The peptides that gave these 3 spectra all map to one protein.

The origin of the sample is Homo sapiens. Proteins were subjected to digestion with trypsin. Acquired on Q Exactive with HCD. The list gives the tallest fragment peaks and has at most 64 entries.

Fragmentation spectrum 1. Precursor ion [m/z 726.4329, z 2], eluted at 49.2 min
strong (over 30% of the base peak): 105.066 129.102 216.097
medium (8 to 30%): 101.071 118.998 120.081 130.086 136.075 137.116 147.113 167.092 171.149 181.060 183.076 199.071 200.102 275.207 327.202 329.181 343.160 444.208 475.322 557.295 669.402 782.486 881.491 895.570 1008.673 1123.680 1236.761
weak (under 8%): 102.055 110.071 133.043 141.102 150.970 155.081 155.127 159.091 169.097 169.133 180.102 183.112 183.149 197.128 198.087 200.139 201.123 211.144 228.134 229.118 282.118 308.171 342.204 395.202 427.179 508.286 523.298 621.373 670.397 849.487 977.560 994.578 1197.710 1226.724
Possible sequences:
1) SQLDIIIH(cam)SLKK 0.90
Identified fragments: imm(Q) 101.071; imm(H) 110.071; y1-18 129.102; y1-17 130.086; y1 147.113; int(SL-18) 183.112; b2-18 198.087; b2-17 199.071; int(SL) 201.123; b2 216.097; int(LD) 229.118; y2 275.207; int(H(cam)S) 282.118; int(IH(cam)) 308.171; b3 329.181; int(LDI) 342.204; int(IH(cam)S) 395.202; b4-17 427.179; b4 444.208; y4 475.322; int(IIH(cam)S) 508.286; int(H(cam)SLK) 523.298; b5 557.295; y5 669.402; y6 782.486; y7 895.570; y9 1123.680; y10 1236.761

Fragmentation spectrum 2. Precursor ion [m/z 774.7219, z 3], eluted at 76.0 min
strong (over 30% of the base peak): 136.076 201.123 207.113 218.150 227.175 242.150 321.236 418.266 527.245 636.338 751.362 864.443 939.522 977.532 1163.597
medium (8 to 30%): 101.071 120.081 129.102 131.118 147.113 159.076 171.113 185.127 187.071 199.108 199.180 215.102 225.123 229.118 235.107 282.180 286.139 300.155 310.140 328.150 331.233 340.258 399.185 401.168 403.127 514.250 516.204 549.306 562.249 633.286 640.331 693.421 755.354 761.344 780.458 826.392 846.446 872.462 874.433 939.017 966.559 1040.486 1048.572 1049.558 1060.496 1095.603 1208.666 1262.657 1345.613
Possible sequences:
1) YAPTEAQLN(deam)AVDALIDSMSLAK 0.95
Identified fragments: imm(Q) 101.071; y1-18 129.102; imm(Y) 136.076; y1 147.113; int(N(deam)A-28) 159.076; int(AV) 171.113; int(AL) 185.127; int(N(deam)A) 187.071; int(PT) 199.108; int(LI-28) 199.180; y2-17 201.123; a2 207.113; int(VD) 215.102; y2 218.150; int(LI) 227.175; int(LN(deam)) 229.118; b2 235.107; int(QL) 242.150; int(N(deam)AV) 286.139; int(LN(deam)A) 300.155; int(PTE-18) 310.140; int(PTE) 328.150; y3 331.233; int(APTE) 399.185; int(N(deam)AVD) 401.168; y4 418.266; int(PTEAQ) 527.245; y5 549.306; b5 562.249; b6 633.286; y6 636.338; int(PTEAQL) 640.331; y7 751.362; b7 761.344; y8-18 846.446; y8 864.443; b8 874.433; y9 977.532; y10 1048.572; b10 1060.496; y11 1163.597; y12 1262.657; b13 1345.613

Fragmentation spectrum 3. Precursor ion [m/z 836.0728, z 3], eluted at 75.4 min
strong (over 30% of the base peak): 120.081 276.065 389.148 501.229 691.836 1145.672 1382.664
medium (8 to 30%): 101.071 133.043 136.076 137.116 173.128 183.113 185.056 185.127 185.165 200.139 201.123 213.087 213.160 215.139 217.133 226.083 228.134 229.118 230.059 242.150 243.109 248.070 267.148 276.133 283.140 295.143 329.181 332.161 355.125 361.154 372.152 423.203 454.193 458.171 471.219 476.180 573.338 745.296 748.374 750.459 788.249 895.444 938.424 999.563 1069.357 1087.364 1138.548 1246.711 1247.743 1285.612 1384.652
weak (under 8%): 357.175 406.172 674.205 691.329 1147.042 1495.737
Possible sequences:
1) C(cam)DISLQFFLPFSLGK(+8)EDGSGDR(+10) 0.99
Identified fragments: imm(Q) 101.071; imm(F) 120.081; a1 133.043; int(IS-28) 173.128; int(IS-18) 183.113; y1 185.127; int(IS) 201.123; int(DI) 229.118; int(LQ) 242.150; a2 248.070; int(FF-28) 267.148; b2 276.065; int(QF) 276.133; int(FF) 295.143; int(SLQ) 329.181; int(PFS) 332.161; y3 357.175; a3 361.154; b3 389.148; int(QFF) 423.203; b4-18 458.171; b4 476.180; y5 501.229; y13^2+ 691.836; y7 745.296; y14^2+ 748.374; y16^2+ 895.444; y9 938.424; y11 1138.548; y12 1285.612; y13 1382.664; y14 1495.737

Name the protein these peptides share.
X-ray repair cross-complementing protein 5 (XRCC5, P13010).

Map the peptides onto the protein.
SQLDIIIHSLKK (145-156), CDISLQFFLPFSLGKEDGSGDR (157-178), YAPTEAQLNAVDALIDSMSLAK (444-465).

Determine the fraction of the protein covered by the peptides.
The covered part amounts to 56 of 732 residues (8%).